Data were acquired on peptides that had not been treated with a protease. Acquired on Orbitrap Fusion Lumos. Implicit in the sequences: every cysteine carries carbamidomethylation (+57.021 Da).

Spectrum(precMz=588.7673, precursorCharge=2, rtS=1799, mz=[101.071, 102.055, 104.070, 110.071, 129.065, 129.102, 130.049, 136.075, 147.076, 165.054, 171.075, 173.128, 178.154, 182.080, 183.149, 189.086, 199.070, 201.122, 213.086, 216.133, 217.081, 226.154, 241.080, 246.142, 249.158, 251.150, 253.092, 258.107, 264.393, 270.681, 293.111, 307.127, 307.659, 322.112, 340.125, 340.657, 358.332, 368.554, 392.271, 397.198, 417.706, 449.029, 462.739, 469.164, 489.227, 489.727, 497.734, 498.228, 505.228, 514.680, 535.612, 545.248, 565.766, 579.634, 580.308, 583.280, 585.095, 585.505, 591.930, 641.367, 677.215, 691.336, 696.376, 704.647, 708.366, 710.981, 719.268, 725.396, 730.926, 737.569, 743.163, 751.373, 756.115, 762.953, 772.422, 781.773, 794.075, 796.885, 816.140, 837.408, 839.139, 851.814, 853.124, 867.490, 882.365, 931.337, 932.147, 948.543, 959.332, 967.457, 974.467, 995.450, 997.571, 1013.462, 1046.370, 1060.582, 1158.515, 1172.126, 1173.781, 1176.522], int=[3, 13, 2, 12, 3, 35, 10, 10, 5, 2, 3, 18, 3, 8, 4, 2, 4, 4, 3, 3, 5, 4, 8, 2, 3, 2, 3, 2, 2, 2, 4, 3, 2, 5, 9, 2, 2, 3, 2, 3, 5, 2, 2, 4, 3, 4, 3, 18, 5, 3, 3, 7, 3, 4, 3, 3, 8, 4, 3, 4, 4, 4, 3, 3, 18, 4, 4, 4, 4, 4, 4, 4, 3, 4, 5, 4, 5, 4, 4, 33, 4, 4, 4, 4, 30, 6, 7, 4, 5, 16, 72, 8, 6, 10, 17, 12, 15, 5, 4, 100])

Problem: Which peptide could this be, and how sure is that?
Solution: SDHEQRELY (confidence 99%)

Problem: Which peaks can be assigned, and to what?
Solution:
y1: 182.08
y4: 580.31
y5: 708.37
y6: 837.41
y7: 974.47
y8++: 545.25
b3: 340.13
b4: 469.16
b7: 882.37
b8: 995.45
b8++: 498.23
y5-NH3: 691.34
b3-H2O: 322.11
b8-H2O++: 489.23
a8: 967.46
p: 1176.52
immonium Q: 101.07
immonium E: 102.06
immonium H: 110.07
immonium Y: 136.08